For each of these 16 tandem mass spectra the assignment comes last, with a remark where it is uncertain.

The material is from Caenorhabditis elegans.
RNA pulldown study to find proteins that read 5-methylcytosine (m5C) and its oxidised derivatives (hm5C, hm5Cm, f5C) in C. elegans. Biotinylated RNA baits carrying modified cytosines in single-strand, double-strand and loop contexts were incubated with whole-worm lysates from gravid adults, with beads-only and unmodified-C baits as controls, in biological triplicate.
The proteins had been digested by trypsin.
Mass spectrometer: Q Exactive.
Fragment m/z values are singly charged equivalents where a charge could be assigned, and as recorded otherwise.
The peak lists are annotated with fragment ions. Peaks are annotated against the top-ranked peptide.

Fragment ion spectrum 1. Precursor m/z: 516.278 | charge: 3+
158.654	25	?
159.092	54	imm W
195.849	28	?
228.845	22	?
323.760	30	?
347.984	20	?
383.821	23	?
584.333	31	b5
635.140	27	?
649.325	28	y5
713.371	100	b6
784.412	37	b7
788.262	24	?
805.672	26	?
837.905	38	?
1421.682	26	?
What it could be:
1. RLGWAEALSTWQK as its M+1 isotope, probability 90%

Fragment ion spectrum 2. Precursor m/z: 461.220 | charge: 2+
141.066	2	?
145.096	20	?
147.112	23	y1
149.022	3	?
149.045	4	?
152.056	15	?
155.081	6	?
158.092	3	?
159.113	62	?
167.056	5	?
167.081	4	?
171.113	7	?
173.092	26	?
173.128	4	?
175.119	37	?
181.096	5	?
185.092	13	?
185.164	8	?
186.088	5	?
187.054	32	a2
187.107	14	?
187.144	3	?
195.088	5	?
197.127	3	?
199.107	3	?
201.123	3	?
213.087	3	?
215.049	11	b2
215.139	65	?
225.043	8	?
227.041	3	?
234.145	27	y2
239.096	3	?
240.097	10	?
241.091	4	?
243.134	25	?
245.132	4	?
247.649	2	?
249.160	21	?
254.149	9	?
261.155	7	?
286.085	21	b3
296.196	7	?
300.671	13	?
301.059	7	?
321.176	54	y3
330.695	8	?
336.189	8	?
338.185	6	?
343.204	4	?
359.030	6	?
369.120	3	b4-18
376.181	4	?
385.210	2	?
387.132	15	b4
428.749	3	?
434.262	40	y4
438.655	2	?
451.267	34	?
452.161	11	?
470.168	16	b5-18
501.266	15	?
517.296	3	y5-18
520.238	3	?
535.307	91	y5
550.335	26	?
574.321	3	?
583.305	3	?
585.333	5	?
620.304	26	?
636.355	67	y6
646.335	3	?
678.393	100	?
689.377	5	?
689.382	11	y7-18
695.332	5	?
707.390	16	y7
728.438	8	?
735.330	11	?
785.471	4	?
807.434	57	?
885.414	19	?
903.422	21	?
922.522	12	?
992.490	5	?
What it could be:
1. C[+39.9949]AATTLSSK, probability 75%
2. anything else, probability 25%

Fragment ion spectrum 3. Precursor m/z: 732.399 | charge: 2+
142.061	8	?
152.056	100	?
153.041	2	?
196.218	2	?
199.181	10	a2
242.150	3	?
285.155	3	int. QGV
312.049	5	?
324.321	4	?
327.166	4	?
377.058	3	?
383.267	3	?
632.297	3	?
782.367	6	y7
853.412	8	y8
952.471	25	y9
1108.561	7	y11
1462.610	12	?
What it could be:
1. LLQGVVASGQYEAK as its M+1 isotope, probability 90%

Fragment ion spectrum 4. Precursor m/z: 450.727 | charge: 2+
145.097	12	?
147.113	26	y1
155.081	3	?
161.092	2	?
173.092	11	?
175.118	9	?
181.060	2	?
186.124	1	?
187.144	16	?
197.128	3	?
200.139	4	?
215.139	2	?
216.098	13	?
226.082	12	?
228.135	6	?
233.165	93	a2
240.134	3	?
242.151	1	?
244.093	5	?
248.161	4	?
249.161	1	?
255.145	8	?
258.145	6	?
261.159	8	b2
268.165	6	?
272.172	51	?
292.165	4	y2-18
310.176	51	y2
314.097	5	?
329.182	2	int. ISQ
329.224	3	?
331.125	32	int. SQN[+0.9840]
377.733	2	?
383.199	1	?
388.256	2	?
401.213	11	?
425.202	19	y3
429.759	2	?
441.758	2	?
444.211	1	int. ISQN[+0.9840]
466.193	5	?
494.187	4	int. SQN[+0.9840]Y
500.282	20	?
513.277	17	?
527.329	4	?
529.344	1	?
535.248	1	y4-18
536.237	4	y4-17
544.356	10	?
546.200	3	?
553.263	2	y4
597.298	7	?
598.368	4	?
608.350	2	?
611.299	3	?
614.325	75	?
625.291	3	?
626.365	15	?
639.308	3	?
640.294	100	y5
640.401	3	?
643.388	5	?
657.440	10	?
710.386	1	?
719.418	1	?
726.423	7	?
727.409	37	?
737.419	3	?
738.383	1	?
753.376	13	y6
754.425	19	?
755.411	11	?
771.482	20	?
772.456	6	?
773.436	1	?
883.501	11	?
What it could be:
1. FISQN[+0.9840]YK, probability 99%

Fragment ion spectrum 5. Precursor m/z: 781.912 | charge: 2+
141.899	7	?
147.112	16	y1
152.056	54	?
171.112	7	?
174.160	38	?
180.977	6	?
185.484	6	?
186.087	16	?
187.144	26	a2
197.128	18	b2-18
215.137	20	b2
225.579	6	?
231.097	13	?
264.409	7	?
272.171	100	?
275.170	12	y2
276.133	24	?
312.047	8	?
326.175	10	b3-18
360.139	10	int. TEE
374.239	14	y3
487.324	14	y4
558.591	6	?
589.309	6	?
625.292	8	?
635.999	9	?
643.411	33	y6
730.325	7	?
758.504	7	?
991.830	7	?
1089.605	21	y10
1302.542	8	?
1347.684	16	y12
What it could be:
1. ITEESDMLGVIVQK as its M+1 isotope, probability 99%

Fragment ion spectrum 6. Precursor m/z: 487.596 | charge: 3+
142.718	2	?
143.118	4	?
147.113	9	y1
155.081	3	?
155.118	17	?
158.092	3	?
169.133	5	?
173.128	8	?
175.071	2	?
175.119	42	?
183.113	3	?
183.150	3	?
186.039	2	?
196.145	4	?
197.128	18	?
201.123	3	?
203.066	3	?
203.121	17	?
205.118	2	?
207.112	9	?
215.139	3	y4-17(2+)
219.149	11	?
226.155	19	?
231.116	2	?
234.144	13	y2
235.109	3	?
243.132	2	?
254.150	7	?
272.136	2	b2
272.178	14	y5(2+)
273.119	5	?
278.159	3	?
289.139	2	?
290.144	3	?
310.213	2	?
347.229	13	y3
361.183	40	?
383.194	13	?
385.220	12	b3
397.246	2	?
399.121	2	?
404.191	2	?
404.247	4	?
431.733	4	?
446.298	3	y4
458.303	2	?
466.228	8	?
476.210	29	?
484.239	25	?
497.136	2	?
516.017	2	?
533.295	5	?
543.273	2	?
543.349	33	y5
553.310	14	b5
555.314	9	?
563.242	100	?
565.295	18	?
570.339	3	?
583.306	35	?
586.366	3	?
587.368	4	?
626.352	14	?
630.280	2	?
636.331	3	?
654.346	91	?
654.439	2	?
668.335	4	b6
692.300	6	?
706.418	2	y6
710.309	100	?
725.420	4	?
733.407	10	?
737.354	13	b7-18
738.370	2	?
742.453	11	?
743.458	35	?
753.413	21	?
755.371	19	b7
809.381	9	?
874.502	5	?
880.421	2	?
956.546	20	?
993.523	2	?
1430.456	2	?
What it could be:
1. DRLPAN[+0.9840]SYPVLSK, probability 40%
2. anything else, probability 60%

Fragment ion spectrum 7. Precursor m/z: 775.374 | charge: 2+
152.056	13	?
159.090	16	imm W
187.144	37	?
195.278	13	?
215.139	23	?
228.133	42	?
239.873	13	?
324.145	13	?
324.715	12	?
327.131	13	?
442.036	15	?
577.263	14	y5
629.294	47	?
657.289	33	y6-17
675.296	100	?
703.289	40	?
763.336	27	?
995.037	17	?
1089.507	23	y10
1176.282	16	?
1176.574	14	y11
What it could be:
1. WSVSDATKPMDSPK as its M+1 isotope, probability 60%
2. anything else, probability 40%

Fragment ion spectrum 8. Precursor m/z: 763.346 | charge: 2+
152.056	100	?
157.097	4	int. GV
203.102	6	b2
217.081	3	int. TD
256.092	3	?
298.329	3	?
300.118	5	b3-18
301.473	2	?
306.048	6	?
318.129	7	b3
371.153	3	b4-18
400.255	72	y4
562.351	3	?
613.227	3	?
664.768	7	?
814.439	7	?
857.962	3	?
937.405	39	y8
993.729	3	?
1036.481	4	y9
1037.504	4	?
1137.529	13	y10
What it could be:
1. TTDATVC[+57.0215]FDDPGVK, probability 90%

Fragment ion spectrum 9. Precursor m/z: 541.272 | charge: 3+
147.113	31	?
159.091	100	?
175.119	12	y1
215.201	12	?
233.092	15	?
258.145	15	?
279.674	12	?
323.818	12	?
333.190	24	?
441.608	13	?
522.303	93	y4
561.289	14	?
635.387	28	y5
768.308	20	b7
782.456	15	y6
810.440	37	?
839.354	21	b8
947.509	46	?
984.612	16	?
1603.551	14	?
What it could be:
1. SEAHVDEAFLSIFR as its M+1 isotope, probability 90%

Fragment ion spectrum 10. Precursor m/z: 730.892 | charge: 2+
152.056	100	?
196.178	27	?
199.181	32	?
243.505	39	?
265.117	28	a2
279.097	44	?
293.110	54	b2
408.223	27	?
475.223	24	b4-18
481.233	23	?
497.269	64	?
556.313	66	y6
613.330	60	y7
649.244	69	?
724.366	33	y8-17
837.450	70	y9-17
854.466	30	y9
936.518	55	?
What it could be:
1. YELSLIQGPPGTGK as its M+1 isotope, probability 85%
2. anything else, probability 15%

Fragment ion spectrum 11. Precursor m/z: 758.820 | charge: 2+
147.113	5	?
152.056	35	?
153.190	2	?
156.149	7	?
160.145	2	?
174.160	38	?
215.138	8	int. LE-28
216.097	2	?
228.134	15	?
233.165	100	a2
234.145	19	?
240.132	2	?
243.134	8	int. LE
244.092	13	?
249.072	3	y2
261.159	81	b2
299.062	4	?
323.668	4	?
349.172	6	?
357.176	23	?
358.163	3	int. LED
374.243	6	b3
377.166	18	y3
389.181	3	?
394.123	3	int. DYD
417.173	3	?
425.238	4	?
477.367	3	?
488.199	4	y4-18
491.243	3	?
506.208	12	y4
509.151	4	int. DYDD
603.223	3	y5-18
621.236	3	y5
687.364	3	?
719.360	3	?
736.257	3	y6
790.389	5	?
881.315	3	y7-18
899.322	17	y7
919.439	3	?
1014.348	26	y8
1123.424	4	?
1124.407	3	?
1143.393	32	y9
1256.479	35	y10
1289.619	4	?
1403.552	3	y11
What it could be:
1. LFLEDYDDEKDD, probability 99%

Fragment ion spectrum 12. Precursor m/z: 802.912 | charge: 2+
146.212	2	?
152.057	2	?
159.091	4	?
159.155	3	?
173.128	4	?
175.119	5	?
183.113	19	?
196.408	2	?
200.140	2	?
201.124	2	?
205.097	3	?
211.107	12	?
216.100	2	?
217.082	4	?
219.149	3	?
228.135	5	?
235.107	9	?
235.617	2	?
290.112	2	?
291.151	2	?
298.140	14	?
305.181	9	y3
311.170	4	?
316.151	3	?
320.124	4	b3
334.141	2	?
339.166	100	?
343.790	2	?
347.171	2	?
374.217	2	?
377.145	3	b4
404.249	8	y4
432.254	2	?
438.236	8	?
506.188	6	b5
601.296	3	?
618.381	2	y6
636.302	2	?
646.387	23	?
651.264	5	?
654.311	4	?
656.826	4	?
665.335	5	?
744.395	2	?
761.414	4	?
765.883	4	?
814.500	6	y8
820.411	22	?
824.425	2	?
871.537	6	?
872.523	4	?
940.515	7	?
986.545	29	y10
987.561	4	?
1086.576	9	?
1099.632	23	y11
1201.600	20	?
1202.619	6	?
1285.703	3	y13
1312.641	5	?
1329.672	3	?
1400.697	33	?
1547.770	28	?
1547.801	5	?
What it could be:
1. DGFGEIN[+0.9840]GPVTIVTGK, probability 99%

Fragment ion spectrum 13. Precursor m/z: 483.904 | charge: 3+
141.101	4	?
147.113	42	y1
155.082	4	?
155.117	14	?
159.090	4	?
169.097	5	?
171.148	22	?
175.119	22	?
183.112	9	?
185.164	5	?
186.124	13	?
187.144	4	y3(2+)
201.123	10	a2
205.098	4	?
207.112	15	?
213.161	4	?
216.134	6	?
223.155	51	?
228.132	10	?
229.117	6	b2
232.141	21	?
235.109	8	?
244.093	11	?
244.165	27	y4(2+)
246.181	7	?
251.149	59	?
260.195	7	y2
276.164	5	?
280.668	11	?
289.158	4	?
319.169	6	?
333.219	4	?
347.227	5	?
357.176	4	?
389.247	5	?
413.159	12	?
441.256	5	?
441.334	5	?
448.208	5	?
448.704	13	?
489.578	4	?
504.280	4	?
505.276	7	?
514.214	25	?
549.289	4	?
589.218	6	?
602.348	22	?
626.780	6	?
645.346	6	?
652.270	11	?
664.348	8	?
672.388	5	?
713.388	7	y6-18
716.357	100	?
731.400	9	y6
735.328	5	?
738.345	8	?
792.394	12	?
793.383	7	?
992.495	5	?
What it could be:
1. DIDLC[+57.0215]TDENILK as its M+1 isotope, probability 98%

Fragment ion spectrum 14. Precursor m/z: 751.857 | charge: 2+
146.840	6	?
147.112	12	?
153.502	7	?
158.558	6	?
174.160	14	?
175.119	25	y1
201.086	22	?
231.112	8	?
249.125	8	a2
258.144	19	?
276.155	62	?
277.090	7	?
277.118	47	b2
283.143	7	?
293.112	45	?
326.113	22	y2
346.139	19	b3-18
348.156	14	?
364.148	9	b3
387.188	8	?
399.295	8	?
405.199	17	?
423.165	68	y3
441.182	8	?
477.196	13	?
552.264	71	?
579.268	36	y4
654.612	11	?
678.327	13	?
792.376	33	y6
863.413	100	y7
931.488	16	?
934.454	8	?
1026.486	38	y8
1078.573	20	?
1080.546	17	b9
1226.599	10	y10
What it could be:
1. EFSLYANVRPC[+47.9847]R, probability 90%

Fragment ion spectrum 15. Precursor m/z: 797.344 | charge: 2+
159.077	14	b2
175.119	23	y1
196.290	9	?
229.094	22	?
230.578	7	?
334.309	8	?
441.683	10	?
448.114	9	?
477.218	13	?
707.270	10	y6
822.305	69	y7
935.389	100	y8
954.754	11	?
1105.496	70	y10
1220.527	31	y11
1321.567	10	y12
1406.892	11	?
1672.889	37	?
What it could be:
1. SANTDGLLDDDCQAR, probability 99%

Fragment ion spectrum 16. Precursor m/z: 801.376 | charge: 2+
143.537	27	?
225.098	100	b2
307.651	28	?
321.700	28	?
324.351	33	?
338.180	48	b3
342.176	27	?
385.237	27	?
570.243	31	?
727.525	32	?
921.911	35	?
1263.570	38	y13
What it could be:
1. SHLSADADVDIDAGSK as its M+1 isotope, probability 60%
2. anything else, probability 40%